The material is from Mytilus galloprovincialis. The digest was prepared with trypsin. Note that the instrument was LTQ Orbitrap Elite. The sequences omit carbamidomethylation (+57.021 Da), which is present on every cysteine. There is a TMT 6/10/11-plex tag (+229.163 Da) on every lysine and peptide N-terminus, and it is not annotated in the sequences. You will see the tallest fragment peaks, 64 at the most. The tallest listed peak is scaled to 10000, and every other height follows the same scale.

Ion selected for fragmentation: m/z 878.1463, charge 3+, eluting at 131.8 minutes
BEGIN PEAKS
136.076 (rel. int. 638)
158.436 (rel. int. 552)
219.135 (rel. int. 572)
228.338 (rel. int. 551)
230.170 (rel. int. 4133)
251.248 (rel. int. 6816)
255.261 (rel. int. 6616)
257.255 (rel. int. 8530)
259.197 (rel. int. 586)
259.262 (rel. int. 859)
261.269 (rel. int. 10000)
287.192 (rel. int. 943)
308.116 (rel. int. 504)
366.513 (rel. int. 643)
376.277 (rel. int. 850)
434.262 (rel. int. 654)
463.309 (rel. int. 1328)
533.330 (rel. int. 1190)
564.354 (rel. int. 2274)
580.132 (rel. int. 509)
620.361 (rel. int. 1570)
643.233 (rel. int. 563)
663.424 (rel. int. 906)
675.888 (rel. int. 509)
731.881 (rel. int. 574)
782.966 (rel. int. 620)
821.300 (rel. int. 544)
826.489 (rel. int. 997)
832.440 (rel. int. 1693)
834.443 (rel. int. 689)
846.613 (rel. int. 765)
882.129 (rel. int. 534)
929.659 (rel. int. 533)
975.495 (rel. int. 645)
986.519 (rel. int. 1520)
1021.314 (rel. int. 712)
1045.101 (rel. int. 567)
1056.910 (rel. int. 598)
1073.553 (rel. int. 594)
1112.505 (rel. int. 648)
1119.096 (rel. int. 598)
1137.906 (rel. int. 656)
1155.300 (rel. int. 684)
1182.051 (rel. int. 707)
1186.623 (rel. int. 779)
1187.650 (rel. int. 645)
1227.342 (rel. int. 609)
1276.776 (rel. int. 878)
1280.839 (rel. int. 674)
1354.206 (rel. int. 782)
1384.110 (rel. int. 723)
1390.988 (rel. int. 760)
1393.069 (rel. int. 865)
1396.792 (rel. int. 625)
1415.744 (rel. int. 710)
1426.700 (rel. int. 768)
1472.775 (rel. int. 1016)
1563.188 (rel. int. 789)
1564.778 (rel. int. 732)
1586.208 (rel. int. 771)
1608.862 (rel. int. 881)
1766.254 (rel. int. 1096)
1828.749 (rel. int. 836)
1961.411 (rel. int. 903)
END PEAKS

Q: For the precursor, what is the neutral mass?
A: It comes to 2631.417 Da, via (m/z − 1.00728) × 3.

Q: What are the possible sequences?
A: GFVSPDKQESLCYVTSK
Confidence: high

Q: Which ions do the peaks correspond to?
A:
- 230.170: whole tag
- 564.354: y3
- 832.440: b6
- 620.361: b4
- 986.519: y6
- 463.309: y2
- 533.330: b3
- 826.489: y5
- 287.192: b1
- 663.424: y4
- 376.277: y1
- 1426.700: y10-NH3
- 434.262: b2
- 136.076: immonium Y
- 259.197: a1

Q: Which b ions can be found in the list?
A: b1, b2, b3, b4 and b6.

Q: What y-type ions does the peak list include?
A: y1, y2, y3, y4, y5 and y6.